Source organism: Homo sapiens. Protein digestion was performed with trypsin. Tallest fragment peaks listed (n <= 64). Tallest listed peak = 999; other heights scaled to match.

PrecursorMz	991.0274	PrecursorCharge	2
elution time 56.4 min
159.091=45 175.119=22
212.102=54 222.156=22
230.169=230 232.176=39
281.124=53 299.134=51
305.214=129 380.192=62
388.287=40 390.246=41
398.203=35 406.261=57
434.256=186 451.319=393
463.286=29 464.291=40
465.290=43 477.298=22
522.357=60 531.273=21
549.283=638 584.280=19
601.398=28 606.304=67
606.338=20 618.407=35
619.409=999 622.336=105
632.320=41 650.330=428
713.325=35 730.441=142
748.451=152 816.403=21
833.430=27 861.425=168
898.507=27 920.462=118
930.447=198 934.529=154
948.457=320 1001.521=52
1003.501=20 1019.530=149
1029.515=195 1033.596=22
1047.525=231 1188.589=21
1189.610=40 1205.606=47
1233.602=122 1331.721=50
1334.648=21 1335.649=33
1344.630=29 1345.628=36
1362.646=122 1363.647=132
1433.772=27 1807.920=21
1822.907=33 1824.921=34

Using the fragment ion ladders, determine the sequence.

Precursor m/z 991.0274, charge 2+, neutral mass 1980.040 Da.

Starting from water plus a proton (19.018), the y series reads from the C-terminus:
y1 451.319: +432.301 = K(+304.21)
y2 522.357: +71.038 = A
y3 619.409: +97.052 = P
y4 748.451: +129.042 = E
y5 934.529: +186.078 = W
y6 1033.596: +99.067 = V
y 1331.721: +298.125 = an unassigned stretch
MH+ - last y ion: 649.33 = an unassigned stretch

The b ladder begins at 1.007 (a proton) and is read from the N-terminus:
b1 434.256: +433.249 = E with the terminal +304.21
b2 549.283: +115.027 = D
b3 650.330: +101.047 = T
b5 861.425: +211.095 = maybe N + P; order not shown
b6 948.457: +87.032 = S
b7 1047.525: +99.068 = V
b8 1233.602: +186.077 = W
b9 1362.646: +129.044 = E
Gap between the last b ion and the whole peptide (MH+, less water): 600.39 = an unassigned stretch

These singly charged ions give only part of the sequence: [+304.2071]-EDT[gap 211.095]SVWEPAK[+304.2071].

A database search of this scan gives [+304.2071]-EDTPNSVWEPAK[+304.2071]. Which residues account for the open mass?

211.095 = PN (calculated 211.096)
Its calculated mass is 1980.045 Da, and the precursor gives 1980.040.

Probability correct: 99%
Fragment assignments: y1 451.319, y2 522.357, y3 619.409, y4 748.451, y5 934.529, y6 1033.596, y9 1331.721, b1 434.256, b2 549.283, b3 650.330, b5 861.425, b6 948.457, b7 1047.525, b8 1233.602, b9 1362.646, y3-H2O 601.398, y4-H2O 730.441, b2-H2O 531.273, b3-H2O 632.320, b6-H2O 930.447, b7-H2O 1029.515, b9-H2O 1344.630, b9-NH3 1345.628, a1 406.261, a3 622.336, a5 833.430, a6 920.462, a7 1019.530, a8 1205.606, a9 1334.648, internal PN 212.102, internal PNS-H2O 281.124, internal PNS 299.134, internal PNSV 398.203, internal PNSVW 584.280, internal PNSVWE 713.325, immonium W 159.091, cleaved tag 305.214, a9 isotope 1335.649, b9 isotope 1363.647